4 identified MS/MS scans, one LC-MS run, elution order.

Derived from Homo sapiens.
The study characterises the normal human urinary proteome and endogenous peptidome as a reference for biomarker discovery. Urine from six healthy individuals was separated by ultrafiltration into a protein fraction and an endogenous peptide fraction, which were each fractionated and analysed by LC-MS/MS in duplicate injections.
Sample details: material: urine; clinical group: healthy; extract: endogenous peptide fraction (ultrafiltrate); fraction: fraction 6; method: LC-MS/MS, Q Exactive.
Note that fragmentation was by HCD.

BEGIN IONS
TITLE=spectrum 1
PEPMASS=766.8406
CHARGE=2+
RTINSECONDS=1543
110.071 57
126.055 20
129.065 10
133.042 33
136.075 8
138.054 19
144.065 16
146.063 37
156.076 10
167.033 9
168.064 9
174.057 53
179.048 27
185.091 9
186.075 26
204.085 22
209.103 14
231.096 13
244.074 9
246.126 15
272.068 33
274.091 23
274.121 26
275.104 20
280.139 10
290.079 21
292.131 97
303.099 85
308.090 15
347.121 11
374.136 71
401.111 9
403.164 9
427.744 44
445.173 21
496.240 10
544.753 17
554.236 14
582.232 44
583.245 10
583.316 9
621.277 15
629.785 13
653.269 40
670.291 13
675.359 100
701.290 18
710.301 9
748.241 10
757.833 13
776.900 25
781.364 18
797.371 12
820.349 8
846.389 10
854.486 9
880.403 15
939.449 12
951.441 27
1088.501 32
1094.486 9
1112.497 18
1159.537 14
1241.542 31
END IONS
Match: [+42.0106]-MEAAHAKTTEEC[+57.0215]L (secure)
Peak identities: y2 +C[+57.0215]L 292.131, y7 880.403, y8 +A 951.441, y9 +H 1088.501, y9²⁺ 544.753, y10 +A 1159.537, b1 +[+42.0106]-M 174.057, b2 +E 303.099, b3 +A 374.136, b4 +A 445.173, b5 +H 582.232, b6 +A 653.269, b7 +K 781.364, b10 +TTE 1112.497, b11 +E 1241.542, b11²⁺ 621.277, b12²⁺ +C[+57.0215] 701.290, y2-H2O 274.121, y3-H2O 403.164, b10-H2O 1094.486, a1 146.063, a2 275.104, a5 554.236, p-H2O²⁺ 757.833, internal AH 209.103, internal TE 231.096, internal EC[+57.0215]-H2O 272.068, internal AAH 280.139, internal EC[+57.0215] 290.079, immonium H 110.071, immonium C(cam) 133.042

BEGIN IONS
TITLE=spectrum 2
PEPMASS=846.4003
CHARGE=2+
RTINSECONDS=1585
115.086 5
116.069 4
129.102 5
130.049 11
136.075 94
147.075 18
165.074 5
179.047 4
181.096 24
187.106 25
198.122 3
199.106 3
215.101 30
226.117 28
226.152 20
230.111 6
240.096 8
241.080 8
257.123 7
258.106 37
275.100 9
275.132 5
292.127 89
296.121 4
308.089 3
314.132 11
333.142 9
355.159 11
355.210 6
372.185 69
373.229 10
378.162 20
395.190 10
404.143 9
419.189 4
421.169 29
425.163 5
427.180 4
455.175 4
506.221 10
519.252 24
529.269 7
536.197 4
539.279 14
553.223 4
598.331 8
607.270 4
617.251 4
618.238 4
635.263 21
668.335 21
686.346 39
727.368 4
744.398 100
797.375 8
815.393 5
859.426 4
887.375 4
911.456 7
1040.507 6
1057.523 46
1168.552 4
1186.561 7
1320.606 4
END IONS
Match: DVYQEPTDPKFPQQ (secure)
Peak identities: y1 +Q 147.075, y2 +Q 275.132, y3 +P 372.185, y4 +F 519.252, y6 +PK 744.398, y7 +D 859.426, y9 +PT 1057.523, y9²⁺ 529.269, y10 +E 1186.561, b2 +DV 215.101, b3 +Y 378.162, b4 +Q 506.221, b5 +E 635.263, b11 1320.606, y1-NH3 130.049, y2-H2O 257.123, y2-NH3 258.106, y3-NH3 355.159, y6-NH3 727.368, y10-H2O 1168.552, b5-H2O 617.251, b5-NH3 618.238, a2 187.106, a5 607.270, internal PT-H2O 181.096, internal PQ-CO 198.122, internal PT 199.106, internal PQ 226.117, internal PK 226.152, internal YQ 292.127, internal PTD-H2O 296.121, internal PTD 314.132, internal YQE 421.169, internal PTDPK 539.279, internal PKFPQ 598.331, internal PTDPKF 686.346, immonium Y 136.075

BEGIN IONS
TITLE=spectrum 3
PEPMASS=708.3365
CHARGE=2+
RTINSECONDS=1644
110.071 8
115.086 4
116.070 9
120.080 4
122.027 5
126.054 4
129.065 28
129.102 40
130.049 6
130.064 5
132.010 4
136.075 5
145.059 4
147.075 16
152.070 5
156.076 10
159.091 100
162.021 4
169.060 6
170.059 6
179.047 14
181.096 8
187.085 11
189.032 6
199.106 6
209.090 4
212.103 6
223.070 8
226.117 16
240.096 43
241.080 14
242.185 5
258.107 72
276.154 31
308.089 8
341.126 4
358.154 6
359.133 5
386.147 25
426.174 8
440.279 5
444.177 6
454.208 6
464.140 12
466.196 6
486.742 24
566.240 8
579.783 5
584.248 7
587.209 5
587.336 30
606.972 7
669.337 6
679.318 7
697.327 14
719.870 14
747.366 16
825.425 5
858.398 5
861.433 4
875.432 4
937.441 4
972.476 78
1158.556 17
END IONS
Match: EQWPQC[+57.0215]PTIKE (secure)
Peak identities: y2 +KE 276.154, y5 +PTI 587.336, y6 +C[+57.0215] 747.366, y7 +Q 875.432, y8 +P 972.476, y8²⁺ 486.742, y9 +W 1158.556, y9²⁺ 579.783, b2 +EQ 258.107, y1-H2O 130.049, y7-NH3 858.398, b2-H2O 240.096, b2-NH3 241.080, b3-H2O 426.174, internal PT-H2O 181.096, internal PT 199.106, internal PQ 226.117, internal IK 242.185, internal PQC[+57.0215] 386.147, internal PQC[+57.0215]PT 584.248, internal PQC[+57.0215]PTI 697.327, immonium W 159.091

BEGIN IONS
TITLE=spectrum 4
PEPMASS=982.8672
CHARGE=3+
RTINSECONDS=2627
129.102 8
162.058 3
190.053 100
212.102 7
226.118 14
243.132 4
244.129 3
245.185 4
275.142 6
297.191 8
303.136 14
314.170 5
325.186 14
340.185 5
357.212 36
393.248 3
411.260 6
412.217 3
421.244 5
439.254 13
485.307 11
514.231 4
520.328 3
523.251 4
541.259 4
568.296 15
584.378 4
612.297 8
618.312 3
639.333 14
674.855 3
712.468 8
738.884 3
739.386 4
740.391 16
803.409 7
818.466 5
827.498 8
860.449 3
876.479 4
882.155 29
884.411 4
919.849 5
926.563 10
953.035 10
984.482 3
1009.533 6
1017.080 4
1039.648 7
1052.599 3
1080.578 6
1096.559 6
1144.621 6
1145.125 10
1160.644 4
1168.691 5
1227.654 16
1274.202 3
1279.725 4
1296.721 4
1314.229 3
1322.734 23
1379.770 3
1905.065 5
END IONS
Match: [+42.0106]-M[+15.9949]IPGGLSEAKPATPEIQEIVDKVKPQL (secure)
Peak identities: y3 +PQL 357.212, y4 +K 485.307, y5 +V 584.378, y6 +K 712.468, y7 +D 827.498, y8 +V 926.563, y9 +I 1039.648, y9²⁺ 520.328, y10 +E 1168.691, y14²⁺ 818.466, y17 +PAT 1905.065, y17²⁺ 953.035, y18²⁺ +K 1017.080, y19²⁺ +A 1052.599, y21²⁺ +SE 1160.644, y24²⁺ +GGL 1274.202, y25²⁺ +P 1322.734, y25³⁺ 882.155, y26³⁺ +I 919.849, b1 +[+42.0106]-M[+15.9949] 190.053, b2 +I 303.136, b5 +PGG 514.231, y2-NH3 243.132, y3-NH3 340.185, y11-NH3 1279.725, a1 162.058, a2 275.142, internal PGG 212.102, internal PQ 226.118, internal DK 244.129, internal AKP 297.191, internal IPGG 325.186, internal PGGLS 412.217, internal PGGLSE 541.259